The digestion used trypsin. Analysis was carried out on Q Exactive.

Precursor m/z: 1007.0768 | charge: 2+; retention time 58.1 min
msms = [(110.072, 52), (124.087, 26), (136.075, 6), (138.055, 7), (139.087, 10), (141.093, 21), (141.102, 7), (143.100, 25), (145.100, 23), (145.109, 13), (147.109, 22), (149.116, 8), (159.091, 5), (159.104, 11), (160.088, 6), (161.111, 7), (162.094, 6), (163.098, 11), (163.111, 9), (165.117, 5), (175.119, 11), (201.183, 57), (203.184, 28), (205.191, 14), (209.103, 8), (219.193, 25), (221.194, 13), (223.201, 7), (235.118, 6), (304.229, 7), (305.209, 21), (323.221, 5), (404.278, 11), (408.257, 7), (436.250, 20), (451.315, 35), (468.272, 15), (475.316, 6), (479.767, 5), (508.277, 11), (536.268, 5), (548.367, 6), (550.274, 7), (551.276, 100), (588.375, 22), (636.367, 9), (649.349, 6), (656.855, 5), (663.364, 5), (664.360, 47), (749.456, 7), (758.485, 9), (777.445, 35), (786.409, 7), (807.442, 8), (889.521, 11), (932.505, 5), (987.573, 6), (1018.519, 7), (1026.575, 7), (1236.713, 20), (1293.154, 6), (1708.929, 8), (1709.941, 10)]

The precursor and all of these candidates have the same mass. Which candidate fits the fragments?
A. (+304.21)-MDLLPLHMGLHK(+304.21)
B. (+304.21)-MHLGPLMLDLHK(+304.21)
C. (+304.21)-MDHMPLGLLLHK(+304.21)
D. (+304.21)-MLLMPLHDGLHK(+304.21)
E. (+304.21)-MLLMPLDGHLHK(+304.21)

Result: A, (+304.21)-MDLLPLHMGLHK(+304.21). Matched b and y ions: 12 for A, 4 for B, 5 for C, 5 for D and 4 for E.

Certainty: 99%
Fragment annotation:
immonium H: 110.072
intact tag: 305.209
a1: 408.257
b1: 436.250
y1: 451.315
b2: 551.276
y2: 588.375
a3: 636.367
PLHMGL internal: 649.349
b9^2: 656.855
b3: 664.360
y4: 758.485
b4: 777.445
y5: 889.521
b6: 987.573
y6: 1026.575
y8: 1236.713